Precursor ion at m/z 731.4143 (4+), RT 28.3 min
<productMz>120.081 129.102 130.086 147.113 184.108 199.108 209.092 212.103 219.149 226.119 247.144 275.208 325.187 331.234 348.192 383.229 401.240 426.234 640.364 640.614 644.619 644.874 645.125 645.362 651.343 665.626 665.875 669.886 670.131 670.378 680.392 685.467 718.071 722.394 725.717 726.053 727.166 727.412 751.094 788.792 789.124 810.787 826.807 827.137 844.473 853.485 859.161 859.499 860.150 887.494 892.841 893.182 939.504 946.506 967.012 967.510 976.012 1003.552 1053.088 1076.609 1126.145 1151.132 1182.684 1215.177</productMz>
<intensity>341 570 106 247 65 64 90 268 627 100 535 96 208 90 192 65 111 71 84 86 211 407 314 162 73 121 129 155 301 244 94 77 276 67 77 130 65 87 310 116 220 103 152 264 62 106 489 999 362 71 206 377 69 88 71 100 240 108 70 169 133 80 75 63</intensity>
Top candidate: FVTPNLVNGNQLPARPFRTDTPVLKK
Probability: 0.90
Modifications: none; Monoisotopic mass: 2921.6239 Da; Precursor mass error: +1.4 ppm; Matched intensity: 72%; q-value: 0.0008; Organism: Akkermansia muciniphila; Order not fixed by the main ion series: F1-V2, N8-D20, T21-L24
Peak annotations: 120.081 F immonium, 129.102 y1-H2O, 130.086 y1-NH3, 147.113 y1, 219.149 a2, 247.144 b2, 275.208 y2, 325.187 internal PNL, 348.192 b3, 426.234 internal TPNL, 644.619 y23^4, 644.874 y23^4 iso1, 645.125 y23^4 iso2, 669.886 y24^4, 670.131 y24^4 iso1, 670.378 y24^4 iso2, 685.467 y6, 718.071 y19^3, 727.166 parent-NH3^4, 727.412 parent-NH3^4 iso1, 751.094 y20^3, 788.792 y21^3, 789.124 y21^3 iso1, 826.807 y22^3, 827.137 y22^3 iso1, 859.161 y23^3, 859.499 y23^3 iso1, 892.841 y24^3, 893.182 y24^3 iso1, 1053.088 b19-H2O^2, 1076.609 y19^2, 1126.145 y20^2, 1182.684 y21^2

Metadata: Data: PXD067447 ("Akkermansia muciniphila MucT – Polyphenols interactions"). Sample: Akkermansia muciniphila ATCC BAA-835. Sample details: strain: MucT (ATCC BAA-835); material: cells; medium: basal medium; treatment: vehicle control; time: 21 h. Proteins were proteolysed with trypsin. Instrument = Orbitrap Exploris 480; fragmentation = HCD.